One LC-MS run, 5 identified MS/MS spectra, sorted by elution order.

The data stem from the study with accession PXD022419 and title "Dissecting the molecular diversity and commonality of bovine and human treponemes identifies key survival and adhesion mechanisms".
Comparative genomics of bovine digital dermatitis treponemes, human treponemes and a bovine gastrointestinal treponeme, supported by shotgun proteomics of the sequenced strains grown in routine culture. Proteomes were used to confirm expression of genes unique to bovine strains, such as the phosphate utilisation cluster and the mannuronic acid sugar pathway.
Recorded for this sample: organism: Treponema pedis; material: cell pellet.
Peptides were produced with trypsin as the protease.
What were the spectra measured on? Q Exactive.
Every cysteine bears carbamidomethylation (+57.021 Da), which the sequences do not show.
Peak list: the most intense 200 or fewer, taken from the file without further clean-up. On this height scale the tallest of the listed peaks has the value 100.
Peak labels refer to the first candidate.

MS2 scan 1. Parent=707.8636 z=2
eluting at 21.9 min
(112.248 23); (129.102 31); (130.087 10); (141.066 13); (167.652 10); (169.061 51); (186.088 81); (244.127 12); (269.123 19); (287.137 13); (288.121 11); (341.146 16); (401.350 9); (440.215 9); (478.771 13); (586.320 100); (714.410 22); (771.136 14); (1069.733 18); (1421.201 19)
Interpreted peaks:
* 586.32 = y5
* 714.41 = y6
* 186.09 = b2
* 287.14 = b3
* 129.10 = y1-H2O
* 130.09 = y1-NH3
* 169.06 = b2-NH3
* 269.12 = b3-H2O
* 341.15 = b4-NH3
* 244.13 = DK internal
* 288.12 = TAD internal
* 440.22 = PENV internal
Hits:
* GQTADLDKPENVK, probability 90%

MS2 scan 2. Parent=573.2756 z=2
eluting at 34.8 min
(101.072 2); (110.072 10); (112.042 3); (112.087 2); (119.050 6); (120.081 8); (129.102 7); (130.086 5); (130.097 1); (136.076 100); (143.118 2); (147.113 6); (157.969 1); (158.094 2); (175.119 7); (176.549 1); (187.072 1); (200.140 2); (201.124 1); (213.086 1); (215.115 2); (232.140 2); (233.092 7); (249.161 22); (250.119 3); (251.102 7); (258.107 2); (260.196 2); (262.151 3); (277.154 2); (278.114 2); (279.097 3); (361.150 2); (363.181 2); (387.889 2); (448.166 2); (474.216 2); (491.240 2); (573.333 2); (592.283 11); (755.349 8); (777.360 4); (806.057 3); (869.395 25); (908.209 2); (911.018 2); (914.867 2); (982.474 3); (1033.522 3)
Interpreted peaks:
* 175.12 = y1
* 232.14 = y2
* 363.18 = y3
* 491.24 = y4
* 592.28 = y5
* 755.35 = y6
* 869.40 = y7
* 982.47 = y8
* 277.15 = b2
* 158.09 = y1-NH3
* 215.12 = y2-NH3
* 474.22 = y4-NH3
* 249.16 = a2
* 250.12 = NY-CO internal
* 278.11 = NY internal
* 101.07 = imm. Q
* 112.09 = imm. R-NH3
* 136.08 = imm. Y
Hits:
* YLNYTQMGR, probability 99%

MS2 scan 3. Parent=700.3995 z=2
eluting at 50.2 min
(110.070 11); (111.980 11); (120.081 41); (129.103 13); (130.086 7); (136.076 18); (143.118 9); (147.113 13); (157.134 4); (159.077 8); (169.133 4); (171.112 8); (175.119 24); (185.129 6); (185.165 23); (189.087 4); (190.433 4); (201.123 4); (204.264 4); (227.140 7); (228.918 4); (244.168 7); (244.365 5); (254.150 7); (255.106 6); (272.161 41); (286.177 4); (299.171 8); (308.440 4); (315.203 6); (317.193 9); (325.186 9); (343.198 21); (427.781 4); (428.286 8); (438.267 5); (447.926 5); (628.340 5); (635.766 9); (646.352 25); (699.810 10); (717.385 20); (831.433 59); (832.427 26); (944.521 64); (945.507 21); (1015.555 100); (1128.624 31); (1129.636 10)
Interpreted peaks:
* 175.12 = y1
* 317.19 = y3
* 646.35 = y6
* 717.39 = y7
* 831.43 = y8
* 944.52 = y9
* 1015.56 = y10
* 159.08 = b2
* 272.16 = b3
* 628.34 = y6-H2O
* 254.15 = b3-H2O
* 438.27 = b5-H2O
* 244.17 = a3
* 143.12 = GI-CO internal
* 157.13 = LA-CO internal
* 171.11 = GI internal
* 185.13 = LA internal
* 201.12 = SI internal
* 299.17 = AIN internal
Hits:
* TGILAINASIEAAR, probability 99%

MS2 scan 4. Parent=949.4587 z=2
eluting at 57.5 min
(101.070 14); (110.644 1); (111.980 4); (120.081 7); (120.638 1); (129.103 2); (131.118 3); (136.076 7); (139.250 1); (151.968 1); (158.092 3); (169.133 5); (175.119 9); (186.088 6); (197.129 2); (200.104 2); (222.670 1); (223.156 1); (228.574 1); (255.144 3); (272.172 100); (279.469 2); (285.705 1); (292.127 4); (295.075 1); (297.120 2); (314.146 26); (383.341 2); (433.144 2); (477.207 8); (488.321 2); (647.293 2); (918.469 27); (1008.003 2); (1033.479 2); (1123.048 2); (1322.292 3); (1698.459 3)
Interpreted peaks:
* 175.12 = y1
* 272.17 = y2
* 918.47 = y8
* 186.09 = b2
* 314.15 = b3
* 477.21 = b4
* 255.14 = y2-NH3
* 297.12 = b3-NH3
* 158.09 = a2
* 200.10 = AQ internal
* 292.13 = QY internal
* 101.07 = imm. Q
* 120.08 = imm. F
* 136.08 = imm. Y
Hits:
* NAQYIFQDPYASLDPR, probability 90%

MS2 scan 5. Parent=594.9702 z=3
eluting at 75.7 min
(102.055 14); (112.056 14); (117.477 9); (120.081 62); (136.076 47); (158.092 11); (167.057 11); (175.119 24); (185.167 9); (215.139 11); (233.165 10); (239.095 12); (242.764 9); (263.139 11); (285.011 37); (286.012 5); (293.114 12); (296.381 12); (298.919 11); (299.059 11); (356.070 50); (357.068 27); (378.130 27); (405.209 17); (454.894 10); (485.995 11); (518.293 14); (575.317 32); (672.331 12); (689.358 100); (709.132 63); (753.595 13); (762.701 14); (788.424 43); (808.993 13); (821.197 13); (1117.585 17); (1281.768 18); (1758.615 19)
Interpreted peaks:
* 175.12 = y1
* 405.21 = y3
* 518.29 = y4
* 575.32 = y5
* 689.36 = y6
* 788.42 = y7
* 158.09 = y1-NH3
* 672.33 = y6-NH3
* 233.17 = a2
* 215.14 = LT internal
* 263.14 = VY internal
* 293.11 = YE internal
* 378.13 = FDD internal
* 102.06 = imm. E
* 120.08 = imm. F
* 136.08 = imm. Y
Hits:
* IFDDVYELVNGLTER, probability 90%